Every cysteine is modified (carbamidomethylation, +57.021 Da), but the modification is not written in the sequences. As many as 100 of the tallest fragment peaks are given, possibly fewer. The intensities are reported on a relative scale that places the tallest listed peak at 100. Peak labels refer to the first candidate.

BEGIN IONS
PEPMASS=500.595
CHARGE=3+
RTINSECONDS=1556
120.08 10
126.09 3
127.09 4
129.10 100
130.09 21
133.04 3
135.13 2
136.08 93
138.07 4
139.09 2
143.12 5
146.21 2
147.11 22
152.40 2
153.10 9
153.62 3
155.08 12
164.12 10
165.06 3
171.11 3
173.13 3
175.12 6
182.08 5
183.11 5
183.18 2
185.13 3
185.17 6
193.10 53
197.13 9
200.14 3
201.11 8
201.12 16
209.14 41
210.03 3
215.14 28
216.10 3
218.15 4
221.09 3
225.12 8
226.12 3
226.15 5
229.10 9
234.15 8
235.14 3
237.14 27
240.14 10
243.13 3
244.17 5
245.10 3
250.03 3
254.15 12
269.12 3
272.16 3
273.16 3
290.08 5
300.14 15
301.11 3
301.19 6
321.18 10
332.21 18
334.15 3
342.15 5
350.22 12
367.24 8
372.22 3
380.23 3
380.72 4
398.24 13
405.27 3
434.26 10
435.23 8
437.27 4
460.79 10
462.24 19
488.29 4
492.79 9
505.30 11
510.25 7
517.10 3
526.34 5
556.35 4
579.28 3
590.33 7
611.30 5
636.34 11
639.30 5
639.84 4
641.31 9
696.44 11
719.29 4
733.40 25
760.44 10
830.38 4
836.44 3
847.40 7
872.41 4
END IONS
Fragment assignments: y1 +K at 147.11, y2 +S at 234.15, y3 +S at 321.18, y4 +L at 434.26, y5 +A at 505.30, y6 +M at 636.34, y7 +P at 733.40, b2 +HV at 237.14, b3 +I at 350.22, b4 +C at 510.25, b5 +E at 639.30, y1-H2O at 129.10, y1-NH3 at 130.09, b3-H2O at 332.21, a2 at 209.14, a5 at 611.30, ALS-H2O internal at 254.15, ALS internal at 272.16, imm(C(cam)) at 133.04
Peptide matches: {"HVICEKPMALSSK": "firm, 99%"}
Molecular formula: C64H110N18O19S2
Calculated monoisotopic mass: 1498.7636 Da
Explained intensity: 37%
Measured neutral mass: 1498.763 Da
Residues the ladder does not order: H1-V2

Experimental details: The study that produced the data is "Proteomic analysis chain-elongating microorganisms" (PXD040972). Experimental condition: organism: Clostridium kluyveri-dominated enrichment culture; material: cell pellet; medium: mineral medium. Cleavage enzyme: trypsin. The mass spectrometer used was Q Exactive, with HCD as the fragmentation method.